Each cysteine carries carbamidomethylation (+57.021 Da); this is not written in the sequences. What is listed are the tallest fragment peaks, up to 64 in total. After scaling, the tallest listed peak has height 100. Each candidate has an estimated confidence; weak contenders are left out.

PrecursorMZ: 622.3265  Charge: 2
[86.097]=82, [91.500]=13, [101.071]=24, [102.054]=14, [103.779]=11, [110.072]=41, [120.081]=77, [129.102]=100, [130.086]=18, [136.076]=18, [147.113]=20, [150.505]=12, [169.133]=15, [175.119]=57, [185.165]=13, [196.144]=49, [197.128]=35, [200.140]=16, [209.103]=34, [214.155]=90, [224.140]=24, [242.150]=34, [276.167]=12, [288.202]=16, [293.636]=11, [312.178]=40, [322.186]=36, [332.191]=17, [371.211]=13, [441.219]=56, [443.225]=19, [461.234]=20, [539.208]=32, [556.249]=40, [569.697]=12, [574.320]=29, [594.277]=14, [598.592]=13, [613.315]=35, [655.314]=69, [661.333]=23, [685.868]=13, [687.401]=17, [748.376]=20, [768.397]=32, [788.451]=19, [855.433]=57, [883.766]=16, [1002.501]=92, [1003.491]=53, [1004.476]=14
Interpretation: QIFSLVDEHR
How sure: 99%
Monoisotopic mass: 1242.6357 Da | Precursor error: +2.2 ppm | Share of listed intensity explained: 54% | Backbone bonds with an ion: 8 of 9 | Protein's organism: Bacillus atrophaeus | Neutral mass: 1242.638 Da | Order taken from the database: Q1-I2
Fragment annotation: imm. L/I (86.097); a1 (101.071); imm. E (102.054); imm. H (110.072); imm. F (120.081); y1 (175.119); a2 (214.155); b2-H2O (224.140); b2 (242.150); y2 (312.178); b3-H2O (371.211); y3 (441.219); y4 (556.249); parent-H2O 2+ (613.315); y5 (655.314); y6 (768.397); y7 (855.433); y8 (1002.501)

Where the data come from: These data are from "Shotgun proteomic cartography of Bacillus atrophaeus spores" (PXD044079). Organism(s): Bacillus atrophaeus ATCC 9372. Sample details: strain: ATCC 9372; material: spores; extract: SDS-PAGE single band, trypsin digest. Digest: trypsin. Instrument: Q Exactive HF.